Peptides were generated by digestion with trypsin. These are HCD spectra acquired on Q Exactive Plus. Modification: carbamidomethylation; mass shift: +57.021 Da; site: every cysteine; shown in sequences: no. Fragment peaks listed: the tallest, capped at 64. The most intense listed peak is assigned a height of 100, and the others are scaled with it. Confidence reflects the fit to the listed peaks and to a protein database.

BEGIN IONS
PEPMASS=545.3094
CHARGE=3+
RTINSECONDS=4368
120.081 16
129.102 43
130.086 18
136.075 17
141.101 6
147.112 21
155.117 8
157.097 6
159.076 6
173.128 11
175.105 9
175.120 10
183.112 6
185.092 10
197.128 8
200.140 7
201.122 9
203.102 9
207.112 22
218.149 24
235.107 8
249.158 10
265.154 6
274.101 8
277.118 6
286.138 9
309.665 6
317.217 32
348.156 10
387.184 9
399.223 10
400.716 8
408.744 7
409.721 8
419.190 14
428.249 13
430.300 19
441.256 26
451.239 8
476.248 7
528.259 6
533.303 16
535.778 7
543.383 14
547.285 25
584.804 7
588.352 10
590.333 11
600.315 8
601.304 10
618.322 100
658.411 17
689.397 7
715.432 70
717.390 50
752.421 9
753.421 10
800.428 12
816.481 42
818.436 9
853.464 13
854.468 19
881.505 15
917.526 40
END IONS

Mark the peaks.
618.322 is b(6), 715.432 is y(7), 717.390 is b(7), 129.102 is y(1)-18, 816.481 is y(8), 917.526 is y(9), 317.217 is y(3), 547.285 is b(5), 218.149 is y(2), 147.112 is y(1), 430.300 is y(4), 130.086 is y(1)-17, 658.411 is y(6), 120.081 is imm(F), 419.190 is internal AFEA, 543.383 is y(5), 800.428 is b(8)-18, 399.223 is internal GDLI, 185.092 is internal TT-18, 348.156 is internal AFE, 818.436 is b(8), 286.138 is internal GDL, 201.122 is y(2)-17, 203.102 is internal TT, 387.184 is internal TGDL, 600.315 is b(6)-18, 400.716 is b(8)-18^2, 451.239 is b(9)-18^2, 409.721 is b(8)^2, 274.101 is internal TGD, 476.248 is b(4), 689.397 is a(7), 200.140 is b(2), 408.744 is y(8)^2, 159.076 is internal TG, 309.665 is b(6)^2, 183.112 is b(2)-17, 277.118 is internal FE

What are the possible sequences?
KAFEAAVTTGDLIVAK (prob. 0.99)

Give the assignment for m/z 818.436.
What appears at m/z 818.436 is b(8), namely the first 8 residues (KAFEAAVT), charge 1+.